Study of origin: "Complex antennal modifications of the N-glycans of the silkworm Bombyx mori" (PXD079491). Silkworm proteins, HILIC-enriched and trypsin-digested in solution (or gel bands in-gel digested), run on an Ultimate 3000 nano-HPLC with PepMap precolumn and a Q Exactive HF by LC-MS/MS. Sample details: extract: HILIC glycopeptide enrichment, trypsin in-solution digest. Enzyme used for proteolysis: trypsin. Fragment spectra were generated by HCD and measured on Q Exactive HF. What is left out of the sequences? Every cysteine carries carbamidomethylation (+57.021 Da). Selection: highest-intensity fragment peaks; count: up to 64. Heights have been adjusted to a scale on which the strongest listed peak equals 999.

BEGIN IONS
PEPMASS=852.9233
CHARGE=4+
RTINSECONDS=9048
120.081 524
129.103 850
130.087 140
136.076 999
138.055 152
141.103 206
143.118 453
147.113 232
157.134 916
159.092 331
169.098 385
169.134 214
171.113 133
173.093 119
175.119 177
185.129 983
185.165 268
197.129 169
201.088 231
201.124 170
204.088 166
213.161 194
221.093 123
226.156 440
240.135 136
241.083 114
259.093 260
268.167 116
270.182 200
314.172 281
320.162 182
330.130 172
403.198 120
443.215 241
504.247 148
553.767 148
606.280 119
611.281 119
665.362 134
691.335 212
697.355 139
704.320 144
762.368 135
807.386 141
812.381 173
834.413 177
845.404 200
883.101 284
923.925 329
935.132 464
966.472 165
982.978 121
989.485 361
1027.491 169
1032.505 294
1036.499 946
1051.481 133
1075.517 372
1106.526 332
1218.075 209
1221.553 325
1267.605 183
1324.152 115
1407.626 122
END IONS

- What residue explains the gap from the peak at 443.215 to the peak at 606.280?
  The match is tyrosine (Y): gap 163.065, residue mass 163.063.

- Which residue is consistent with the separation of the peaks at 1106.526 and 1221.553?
  For a gap of 115.027, the match is asparagine (N) with deamidation, with residue mass 115.027.

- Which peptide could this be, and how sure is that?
  LAEEYGVIVTFDPKPVQDWN(deam)GSGAHTNFSTK
Est. probability: 99%

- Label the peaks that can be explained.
  imm. Y (136.076), b2 (185.129), y19^2 (1036.499), a2 (157.134), y1-18 (129.103), imm. F (120.081), y26^3 (935.132), int PK (226.156), y29^3 (1075.517), y27^3 (989.485), y11 (1106.526), y17^2 (923.925), y12 (1221.553), y28^3 (1032.505), y24^3 (883.101), b3 (314.172), int VI-28 (185.165), int EE (259.093), b4 (443.215), y1 (147.113), int AE (201.088), int PV-28 (169.134), y19^3 (691.335), y22^2 (1218.075), int GVI (270.182), y23^3 (845.404), int VI (213.161), y23^2 (1267.605), int YGV (320.162), y7 (834.413), y22^3 (812.381), int AEE (330.130), int VT (201.124), y19-18^2 (1027.491), int PV (197.129), y11^2 (553.767), y13^2 (704.320), y1-17 (130.087), y6 (697.355), b7 (762.368), int PKPVQD (665.362), int YG (221.093), y13 (1407.626), int AE-28 (173.093), b5 (606.280), y12^2 (611.281), y24^2 (1324.152), int EE-18 (241.083)